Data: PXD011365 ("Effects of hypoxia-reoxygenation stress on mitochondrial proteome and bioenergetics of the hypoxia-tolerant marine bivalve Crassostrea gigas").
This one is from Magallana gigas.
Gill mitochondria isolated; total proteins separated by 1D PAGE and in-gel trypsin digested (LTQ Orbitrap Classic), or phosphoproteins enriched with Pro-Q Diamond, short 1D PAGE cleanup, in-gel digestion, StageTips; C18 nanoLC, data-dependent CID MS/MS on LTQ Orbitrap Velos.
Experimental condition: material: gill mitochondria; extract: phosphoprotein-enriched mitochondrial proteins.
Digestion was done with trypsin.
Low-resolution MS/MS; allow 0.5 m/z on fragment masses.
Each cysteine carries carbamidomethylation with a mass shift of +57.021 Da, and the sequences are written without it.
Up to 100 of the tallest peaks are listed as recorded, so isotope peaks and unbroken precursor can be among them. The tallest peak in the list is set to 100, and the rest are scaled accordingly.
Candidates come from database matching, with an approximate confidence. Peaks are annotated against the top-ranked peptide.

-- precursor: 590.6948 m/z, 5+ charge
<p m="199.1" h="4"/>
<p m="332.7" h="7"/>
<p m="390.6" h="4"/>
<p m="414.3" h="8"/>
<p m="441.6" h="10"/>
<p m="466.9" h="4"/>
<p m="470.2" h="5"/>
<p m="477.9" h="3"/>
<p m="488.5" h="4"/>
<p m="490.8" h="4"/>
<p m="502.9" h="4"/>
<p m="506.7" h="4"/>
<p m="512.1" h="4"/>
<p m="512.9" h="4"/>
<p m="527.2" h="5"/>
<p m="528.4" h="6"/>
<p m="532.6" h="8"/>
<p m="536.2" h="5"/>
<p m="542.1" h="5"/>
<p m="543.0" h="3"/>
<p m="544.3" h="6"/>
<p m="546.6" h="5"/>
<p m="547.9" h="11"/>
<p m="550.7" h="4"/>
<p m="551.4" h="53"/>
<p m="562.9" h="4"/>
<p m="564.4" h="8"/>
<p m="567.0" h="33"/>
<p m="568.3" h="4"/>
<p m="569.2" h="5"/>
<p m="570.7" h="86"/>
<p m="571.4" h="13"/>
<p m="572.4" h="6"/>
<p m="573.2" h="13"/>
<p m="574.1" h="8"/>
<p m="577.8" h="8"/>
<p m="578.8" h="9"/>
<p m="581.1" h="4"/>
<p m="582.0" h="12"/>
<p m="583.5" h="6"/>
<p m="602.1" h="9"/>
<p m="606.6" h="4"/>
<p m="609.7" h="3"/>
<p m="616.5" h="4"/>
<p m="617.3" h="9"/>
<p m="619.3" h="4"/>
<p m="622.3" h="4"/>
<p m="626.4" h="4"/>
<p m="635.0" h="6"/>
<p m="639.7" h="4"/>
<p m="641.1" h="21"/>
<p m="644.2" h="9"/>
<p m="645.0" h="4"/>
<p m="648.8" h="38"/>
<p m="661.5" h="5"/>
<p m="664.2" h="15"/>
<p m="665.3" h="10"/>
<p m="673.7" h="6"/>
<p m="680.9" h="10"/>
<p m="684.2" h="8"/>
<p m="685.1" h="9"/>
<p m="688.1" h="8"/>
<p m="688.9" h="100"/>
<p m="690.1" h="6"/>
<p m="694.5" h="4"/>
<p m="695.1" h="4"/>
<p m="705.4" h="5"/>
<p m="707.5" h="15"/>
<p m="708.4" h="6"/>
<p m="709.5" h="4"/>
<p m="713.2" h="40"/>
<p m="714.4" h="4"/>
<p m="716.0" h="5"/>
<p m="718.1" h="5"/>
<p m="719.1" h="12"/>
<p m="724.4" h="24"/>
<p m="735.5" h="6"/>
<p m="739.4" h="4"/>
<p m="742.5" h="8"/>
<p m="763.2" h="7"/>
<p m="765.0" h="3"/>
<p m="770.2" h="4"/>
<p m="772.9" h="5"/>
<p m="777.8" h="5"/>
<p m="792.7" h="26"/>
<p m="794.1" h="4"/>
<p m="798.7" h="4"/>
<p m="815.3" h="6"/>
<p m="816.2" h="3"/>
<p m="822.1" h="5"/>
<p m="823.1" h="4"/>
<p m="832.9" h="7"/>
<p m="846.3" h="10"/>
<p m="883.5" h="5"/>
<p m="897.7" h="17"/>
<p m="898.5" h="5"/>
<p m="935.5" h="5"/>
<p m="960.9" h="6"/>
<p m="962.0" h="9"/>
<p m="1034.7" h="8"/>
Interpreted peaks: 414.3 is y4; 735.5 is y7; 707.5 is y13++; 724.4 is y20+++; 199.1 is b2; 641.1 is b19+++; 846.3 is b24+++; 897.7 is b26+++; 664.2 is y12++ or y6
Leading candidate: TPCGAVGHGALYHSQSPEAFFAHIPGIK [near certain]
Bonds covered: 7 of 27
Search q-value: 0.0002
Observed mass: 2948.438 Da
Order not shown by the fragments: T1-P2, C3-H8, G9-Q15, S16-A19, A22-I24, P25-G26, I27-K28